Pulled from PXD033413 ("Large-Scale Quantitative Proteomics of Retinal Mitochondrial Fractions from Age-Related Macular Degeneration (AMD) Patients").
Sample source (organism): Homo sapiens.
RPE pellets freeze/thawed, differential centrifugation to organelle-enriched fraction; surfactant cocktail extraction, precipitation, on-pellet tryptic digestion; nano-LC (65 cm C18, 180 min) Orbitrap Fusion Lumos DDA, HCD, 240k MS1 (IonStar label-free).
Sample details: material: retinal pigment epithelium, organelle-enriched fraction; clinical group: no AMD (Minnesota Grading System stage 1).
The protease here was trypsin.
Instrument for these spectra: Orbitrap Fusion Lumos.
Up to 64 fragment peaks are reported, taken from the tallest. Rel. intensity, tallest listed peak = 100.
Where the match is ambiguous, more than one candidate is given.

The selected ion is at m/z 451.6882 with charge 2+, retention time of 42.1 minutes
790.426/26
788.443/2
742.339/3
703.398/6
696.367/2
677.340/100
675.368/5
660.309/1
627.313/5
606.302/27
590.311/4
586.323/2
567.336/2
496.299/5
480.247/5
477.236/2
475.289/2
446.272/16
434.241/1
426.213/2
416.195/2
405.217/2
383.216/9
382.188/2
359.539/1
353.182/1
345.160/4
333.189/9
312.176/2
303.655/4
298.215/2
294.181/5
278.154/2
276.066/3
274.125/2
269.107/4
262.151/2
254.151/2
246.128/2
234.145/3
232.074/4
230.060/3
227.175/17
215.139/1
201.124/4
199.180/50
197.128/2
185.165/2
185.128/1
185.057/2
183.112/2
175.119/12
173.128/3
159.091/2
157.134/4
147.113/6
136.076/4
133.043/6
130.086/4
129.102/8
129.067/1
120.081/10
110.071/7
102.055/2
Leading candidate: C[Carbamidomethyl]DFGEFK
P(correct): 0.90
Mods: carbamidomethylation on C1
Chemical formula: C40H55N9O13S
Precursor error: -2.4 ppm
Matched intensity: 14%
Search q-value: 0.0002
Observed mass: 901.362 Da
Stretches of unproven order: G4-E5
Interpreted peaks: {"147.113": "y1", "294.181": "y2", "480.247": "y4", "627.313": "y5", "742.339": "y6", "276.066": "b2", "129.102": "y1-H2O", "130.086": "y1-NH3", "405.217": "y3-H2O", "133.043": "a1", "102.055": "imm E", "120.081": "imm F"}